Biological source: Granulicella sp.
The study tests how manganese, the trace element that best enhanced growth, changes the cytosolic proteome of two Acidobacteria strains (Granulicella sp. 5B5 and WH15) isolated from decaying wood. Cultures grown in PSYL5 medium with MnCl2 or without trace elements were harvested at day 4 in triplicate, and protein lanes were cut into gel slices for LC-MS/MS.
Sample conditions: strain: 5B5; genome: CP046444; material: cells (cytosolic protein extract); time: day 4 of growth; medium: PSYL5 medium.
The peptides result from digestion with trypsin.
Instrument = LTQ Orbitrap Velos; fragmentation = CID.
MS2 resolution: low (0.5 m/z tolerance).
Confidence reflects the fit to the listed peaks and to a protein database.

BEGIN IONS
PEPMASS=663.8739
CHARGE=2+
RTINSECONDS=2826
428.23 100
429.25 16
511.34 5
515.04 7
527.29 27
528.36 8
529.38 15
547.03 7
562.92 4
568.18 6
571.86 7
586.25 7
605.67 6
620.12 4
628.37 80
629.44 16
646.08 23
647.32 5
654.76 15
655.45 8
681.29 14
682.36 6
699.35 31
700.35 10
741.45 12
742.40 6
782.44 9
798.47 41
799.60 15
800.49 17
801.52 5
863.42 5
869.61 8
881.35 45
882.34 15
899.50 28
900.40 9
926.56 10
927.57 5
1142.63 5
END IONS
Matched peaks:
m/z 428.23: y4
m/z 429.25: y4 iso1
m/z 511.34: b6-18
m/z 527.29: y5
m/z 528.36: y5 iso1
m/z 529.38: b6
m/z 562.92: y12-18^2+
m/z 568.18: b7-18
m/z 571.86: y12^2+
m/z 586.25: b7
m/z 628.37: y6
m/z 629.44: y6 iso1
m/z 654.76: parent-18^2+
m/z 681.29: b8-18
m/z 699.35: b8
m/z 700.35: b8 iso1
m/z 741.45: y7
m/z 742.40: y7 iso1
m/z 782.44: b9-18
m/z 798.47: y8
m/z 799.60: y8 iso1
m/z 800.49: b9
m/z 801.52: b9 iso1
m/z 869.61: y9
m/z 899.50: b10
m/z 900.40: b10 iso1
m/z 926.56: y10
m/z 927.57: y10 iso1
m/z 1142.63: y12
Possible peptides:
  AIDTGAGITVPVGR, probability 99%
Modified residues: none | Chemical formula: C57H99N17O19 | Precursor mass error: +2.2 ppm | Bonds covered: 8 of 13 | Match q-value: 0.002 | Order taken from the database: A1-I2, D3-T4, P11-R14